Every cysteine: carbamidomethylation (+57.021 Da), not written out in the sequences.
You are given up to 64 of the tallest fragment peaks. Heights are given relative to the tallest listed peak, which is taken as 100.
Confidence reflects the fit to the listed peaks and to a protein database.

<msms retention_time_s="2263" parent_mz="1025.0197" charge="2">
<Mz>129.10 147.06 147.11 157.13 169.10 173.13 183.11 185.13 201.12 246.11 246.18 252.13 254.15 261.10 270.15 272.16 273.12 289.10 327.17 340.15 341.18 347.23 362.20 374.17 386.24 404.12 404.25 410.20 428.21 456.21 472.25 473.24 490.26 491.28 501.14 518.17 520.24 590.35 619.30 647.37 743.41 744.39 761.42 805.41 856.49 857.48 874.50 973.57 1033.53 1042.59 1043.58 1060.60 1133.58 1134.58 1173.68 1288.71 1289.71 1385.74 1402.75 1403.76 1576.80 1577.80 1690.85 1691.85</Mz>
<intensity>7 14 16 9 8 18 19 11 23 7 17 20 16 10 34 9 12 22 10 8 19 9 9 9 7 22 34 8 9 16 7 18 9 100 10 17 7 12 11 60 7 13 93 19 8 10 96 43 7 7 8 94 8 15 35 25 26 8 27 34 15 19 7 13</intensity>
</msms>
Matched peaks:
ion	m/z
y1-H2O	129.10
y1	147.11
a2	173.13
b2-H2O	183.11
b2	201.12
internal-SGT	246.11
y2	246.18
b3-H2O	254.15
b3	272.16
y3	347.23
y4-H2O	386.24
y4	404.25
y5	491.28
y6	590.35
y7	647.37
y8-H2O	743.41
y8-NH3	744.39
y8	761.42
y9-H2O	856.49
y9-NH3	857.48
y9	874.50
y10	973.57
y11-H2O	1042.59
y11-NH3	1043.58
y11	1060.60
y12	1173.68
y13	1288.71
y13 isotope	1289.71
y14-NH3	1385.74
y14	1402.75
y14 isotope	1403.76
Top hit: VTATNCNDLSVINGVSGTVK [confident, 99%]
Calculated mass: 2048.0208 Da | Intensity explained: 67% | Bond coverage: 16 of 19 | Taxon: Prevotella intermedia | Stretches of unproven order: V1-T2, T4-C6

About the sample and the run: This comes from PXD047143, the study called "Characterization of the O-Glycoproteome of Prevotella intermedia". Species sampled: Prevotella intermedia ATCC 25611 = DSM 20706. Sample details: strain: ATCC 25611. Proteins were cut into peptides with trypsin. The instrument in this experiment was Orbitrap Fusion Lumos.